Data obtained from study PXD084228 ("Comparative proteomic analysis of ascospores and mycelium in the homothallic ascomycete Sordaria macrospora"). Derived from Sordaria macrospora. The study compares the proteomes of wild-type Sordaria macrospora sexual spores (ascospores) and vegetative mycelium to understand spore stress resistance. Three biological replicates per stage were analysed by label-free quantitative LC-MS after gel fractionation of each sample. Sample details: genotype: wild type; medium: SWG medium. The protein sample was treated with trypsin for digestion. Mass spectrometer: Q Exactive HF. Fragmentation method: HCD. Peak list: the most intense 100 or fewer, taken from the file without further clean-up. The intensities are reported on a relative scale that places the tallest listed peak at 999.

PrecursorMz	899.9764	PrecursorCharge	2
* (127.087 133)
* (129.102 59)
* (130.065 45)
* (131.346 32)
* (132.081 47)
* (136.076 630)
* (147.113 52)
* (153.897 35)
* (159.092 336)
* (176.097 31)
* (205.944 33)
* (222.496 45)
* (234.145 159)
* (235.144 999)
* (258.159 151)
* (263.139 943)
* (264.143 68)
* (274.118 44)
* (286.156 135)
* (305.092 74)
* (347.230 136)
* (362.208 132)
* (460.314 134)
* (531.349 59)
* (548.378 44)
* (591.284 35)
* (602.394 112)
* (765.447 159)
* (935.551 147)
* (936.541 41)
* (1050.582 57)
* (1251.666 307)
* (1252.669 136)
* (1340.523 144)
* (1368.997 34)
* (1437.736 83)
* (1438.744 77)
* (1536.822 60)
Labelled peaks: y1 +K = 147.113, y2 +S = 234.145, y3 +L = 347.230, y4 +L = 460.314, y5 +A = 531.349, y6 +A = 602.394, y7 +Y = 765.447, y9 +GL = 935.551, y10 +D = 1050.582, y12 +SN = 1251.666, y13 +W = 1437.736, y14 +V = 1536.822, b2 +YV = 263.139, b3 +V = 362.208, y1-H2O = 129.102, a2 = 235.144, int VW-CO = 258.159, int WS = 274.118, int VW = 286.156, Y immonium = 136.076, W immonium = 159.092, b2 isotope = 264.143, y12 isotope = 1252.669, y13 isotope = 1438.744
What it could be:
  YVVWSNDGLYAALLSK 99%
Modifications: none
Monoisotopic mass: 1797.9301 Da
Share of listed intensity explained: 87%
Species: Sordaria macrospora
Order taken from the database: Y1-V2, S5-N6, G8-L9